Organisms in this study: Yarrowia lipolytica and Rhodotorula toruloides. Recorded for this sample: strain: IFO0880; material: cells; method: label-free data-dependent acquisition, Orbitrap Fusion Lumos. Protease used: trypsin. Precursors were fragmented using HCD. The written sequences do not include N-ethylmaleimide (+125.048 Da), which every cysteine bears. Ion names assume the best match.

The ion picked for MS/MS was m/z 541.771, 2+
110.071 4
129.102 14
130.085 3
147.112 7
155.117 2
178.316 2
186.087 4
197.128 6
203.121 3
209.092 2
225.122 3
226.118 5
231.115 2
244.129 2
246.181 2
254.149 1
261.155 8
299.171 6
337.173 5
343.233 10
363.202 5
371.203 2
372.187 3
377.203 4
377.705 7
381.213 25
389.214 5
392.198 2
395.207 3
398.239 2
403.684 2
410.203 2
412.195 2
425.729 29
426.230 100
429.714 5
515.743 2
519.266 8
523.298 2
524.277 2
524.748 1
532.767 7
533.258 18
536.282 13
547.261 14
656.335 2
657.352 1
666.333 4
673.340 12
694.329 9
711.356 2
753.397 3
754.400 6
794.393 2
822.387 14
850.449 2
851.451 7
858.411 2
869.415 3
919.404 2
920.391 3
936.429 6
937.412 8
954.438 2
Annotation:
mz,ion
147.112,y1
261.155,y2
389.214,y3
536.282,y4
673.340,y5
337.173,y5++
858.411,y7
429.714,y7++
225.122,b2
410.203,b4
547.261,b5
694.329,b6
822.387,b7
936.429,b8
129.102,y1-H2O
130.085,y1-NH3
244.129,y2-NH3
371.203,y3-H2O
372.187,y3-NH3
919.404,b8-NH3
197.128,a2
254.149,a3
519.266,a5
666.333,a6
794.393,a7
532.767,precursor-H2O++
533.258,precursor-NH3++
299.171,int LGQ
110.071,immonium H
Top hit: [-17.0265]-QLGQHFQNK, near certain
Mods: cyclisation to pyroglutamate on the N-terminus; Matched intensity: 42%; Backbone bonds with an ion: 6 of 8; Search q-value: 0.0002; Stretches of unproven order: Q1-L2, G3-Q4